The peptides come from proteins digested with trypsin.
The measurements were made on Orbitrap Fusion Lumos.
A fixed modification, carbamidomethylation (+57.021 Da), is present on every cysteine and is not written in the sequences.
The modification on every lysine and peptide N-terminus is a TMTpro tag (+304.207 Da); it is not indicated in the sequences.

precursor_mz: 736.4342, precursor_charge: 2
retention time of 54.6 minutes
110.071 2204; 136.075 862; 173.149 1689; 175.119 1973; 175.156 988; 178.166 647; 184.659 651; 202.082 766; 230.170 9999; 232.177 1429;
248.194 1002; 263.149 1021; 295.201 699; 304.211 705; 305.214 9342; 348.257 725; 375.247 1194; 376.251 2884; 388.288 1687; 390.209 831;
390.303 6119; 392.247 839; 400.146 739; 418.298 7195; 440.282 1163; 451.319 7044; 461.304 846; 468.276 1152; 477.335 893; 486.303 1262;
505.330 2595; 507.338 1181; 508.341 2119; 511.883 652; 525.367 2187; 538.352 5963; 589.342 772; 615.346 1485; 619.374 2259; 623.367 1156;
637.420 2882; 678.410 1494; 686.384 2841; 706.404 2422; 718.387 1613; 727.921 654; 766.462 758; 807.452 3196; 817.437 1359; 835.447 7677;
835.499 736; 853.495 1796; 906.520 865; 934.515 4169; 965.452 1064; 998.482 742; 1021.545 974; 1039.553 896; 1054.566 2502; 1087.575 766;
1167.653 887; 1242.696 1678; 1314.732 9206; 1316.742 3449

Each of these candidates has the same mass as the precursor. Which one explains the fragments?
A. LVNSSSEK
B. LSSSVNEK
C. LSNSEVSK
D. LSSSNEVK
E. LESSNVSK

Option C. Compare the matched b and y ions: 4 for A, 5 for B, 13 for C, 5 for D and 8 for E.

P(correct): 99%
Peak assignments:
202.082,int. SN
305.214,intact tag
390.303,a1
418.298,b1
451.319,y1
477.335,a2
505.330,b2
538.352,y2
619.374,b3
637.420,y3
678.410,a4
706.404,b4
727.921,parent-NH3(2+)
766.462,y4
807.452,a5
817.437,b5-H2O
835.447,b5
853.495,y5
906.520,a6
934.515,b6
1021.545,b7
1054.566,y7